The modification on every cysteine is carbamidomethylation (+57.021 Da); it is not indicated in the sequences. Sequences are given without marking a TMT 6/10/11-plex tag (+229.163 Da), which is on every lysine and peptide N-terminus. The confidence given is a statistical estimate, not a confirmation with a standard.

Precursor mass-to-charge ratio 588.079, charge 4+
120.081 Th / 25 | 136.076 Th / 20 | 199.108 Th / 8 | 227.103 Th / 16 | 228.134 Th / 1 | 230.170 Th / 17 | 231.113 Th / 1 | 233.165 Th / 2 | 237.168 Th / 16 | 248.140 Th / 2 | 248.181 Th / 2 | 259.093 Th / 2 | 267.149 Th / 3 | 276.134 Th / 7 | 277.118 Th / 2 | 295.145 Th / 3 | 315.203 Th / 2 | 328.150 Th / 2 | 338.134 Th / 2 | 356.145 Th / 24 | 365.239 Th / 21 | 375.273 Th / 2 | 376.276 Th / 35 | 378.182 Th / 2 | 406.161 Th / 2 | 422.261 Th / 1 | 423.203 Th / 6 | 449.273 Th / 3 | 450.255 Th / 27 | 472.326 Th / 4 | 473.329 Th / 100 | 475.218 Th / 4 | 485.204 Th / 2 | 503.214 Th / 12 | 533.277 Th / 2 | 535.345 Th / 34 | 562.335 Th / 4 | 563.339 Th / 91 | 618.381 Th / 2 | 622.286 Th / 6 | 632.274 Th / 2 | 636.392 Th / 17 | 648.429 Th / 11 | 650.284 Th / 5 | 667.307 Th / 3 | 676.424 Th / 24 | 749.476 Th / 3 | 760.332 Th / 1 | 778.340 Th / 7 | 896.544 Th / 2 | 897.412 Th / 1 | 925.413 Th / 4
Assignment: YGLIPEEFFQFLYPK
Est. probability: 99%
Competing matches: none
Share of listed intensity explained: 92%
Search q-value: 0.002
Organism: Homo sapiens
Precursor neutral mass: 2348.287 Da
Residues whose order the peaks leave open: Y1-G2, P5-Q10
Fragment annotation:
120.081 Th / 25 (imm F) | 136.076 Th / 20 (imm Y) | 199.108 Th / 8 (int(PE-CO)) | 227.103 Th / 16 (int(PE)) | 228.134 Th / 1 (none) | 230.170 Th / 17 (whole tag) | 231.113 Th / 1 (none) | 233.165 Th / 2 (none) | 237.168 Th / 16 (y2^2) | 248.140 Th / 2 (int(FQ-CO)) | 248.181 Th / 2 (none) | 259.093 Th / 2 (int(EE)) | 267.149 Th / 3 (int(FF-CO)) | 276.134 Th / 7 (int(FQ)) | 277.118 Th / 2 (int(EF)) | 295.145 Th / 3 (int(FF)) | 315.203 Th / 2 (none) | 328.150 Th / 2 (none) | 338.134 Th / 2 (int(PEE-H2O)) | 356.145 Th / 24 (int(PEE)) | 365.239 Th / 21 (a1) | 375.273 Th / 2 (none) | 376.276 Th / 35 (y1) | 378.182 Th / 2 (none) | 406.161 Th / 2 (int(EEF)) | 422.261 Th / 1 (a2) | 423.203 Th / 6 (int(FFQ)) | 449.273 Th / 3 (none) | 450.255 Th / 27 (b2) | 472.326 Th / 4 (none) | 473.329 Th / 100 (y2) | 475.218 Th / 4 (none) | 485.204 Th / 2 (none) | 503.214 Th / 12 (int(PEEF)) | 533.277 Th / 2 (none) | 535.345 Th / 34 (a3) | 562.335 Th / 4 (none) | 563.339 Th / 91 (b3) | 618.381 Th / 2 (y3-H2O) | 622.286 Th / 6 (none) | 632.274 Th / 2 (none) | 636.392 Th / 17 (y3) | 648.429 Th / 11 (a4) | 650.284 Th / 5 (int(PEEFF)) | 667.307 Th / 3 (none) | 676.424 Th / 24 (b4) | 749.476 Th / 3 (y4) | 760.332 Th / 1 (none) | 778.340 Th / 7 (int(PEEFFQ)) | 896.544 Th / 2 (y5) | 897.412 Th / 1 (none) | 925.413 Th / 4 (none)

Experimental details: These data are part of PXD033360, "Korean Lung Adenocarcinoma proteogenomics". Organism: Homo sapiens. Sample conditions: material: lung tissue; clinical group: never-smoker lung adenocarcinoma without EGFR or ALK alteration; extract: tryptic peptides, high-pH reversed-phase fraction, global proteome; fraction: 3. Proteins were digested with trypsin. The mass spectrometer used was Q Exactive, with HCD as the fragmentation method.